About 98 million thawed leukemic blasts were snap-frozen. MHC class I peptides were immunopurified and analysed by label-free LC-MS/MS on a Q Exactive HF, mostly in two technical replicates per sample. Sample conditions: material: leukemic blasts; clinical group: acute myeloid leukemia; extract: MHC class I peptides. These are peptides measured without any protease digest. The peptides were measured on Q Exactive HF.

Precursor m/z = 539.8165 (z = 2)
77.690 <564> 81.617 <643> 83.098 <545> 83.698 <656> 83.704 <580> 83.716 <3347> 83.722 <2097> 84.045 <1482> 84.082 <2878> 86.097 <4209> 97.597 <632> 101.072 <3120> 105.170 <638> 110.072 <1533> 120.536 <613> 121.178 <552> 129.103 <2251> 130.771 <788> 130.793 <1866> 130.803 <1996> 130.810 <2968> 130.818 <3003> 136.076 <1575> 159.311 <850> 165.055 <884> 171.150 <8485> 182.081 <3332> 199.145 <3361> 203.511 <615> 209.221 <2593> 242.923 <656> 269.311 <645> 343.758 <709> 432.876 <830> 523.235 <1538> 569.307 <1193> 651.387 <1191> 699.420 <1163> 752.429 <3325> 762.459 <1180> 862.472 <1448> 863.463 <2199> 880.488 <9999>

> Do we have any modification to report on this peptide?
Nope.

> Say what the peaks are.
y7+ = 880.488 | a2+ = 171.150 | L/I immonium = 86.097 | b2+ = 199.145 | y1+ = 182.081 | y6+ = 752.429 | Q immonium = 101.072 | y7-NH3+ = 863.463 | Y immonium = 136.076 | Q-NH3 immonium = 84.045 | y7-H2O+ = 862.472 | y5+ = 651.387

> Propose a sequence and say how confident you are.
VVQTLRSLY (confidence 99%)

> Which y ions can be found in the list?
y1, y5, y6 and y7.

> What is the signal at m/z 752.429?
The m/z 752.429 peak is y6+, meaning the last 6 residues (TLRSLY), charge 1+.

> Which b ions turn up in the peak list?
b2.

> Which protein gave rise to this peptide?
Nipped-B-like protein (NIPBL, Q6KC79), residues 2788 to 2796.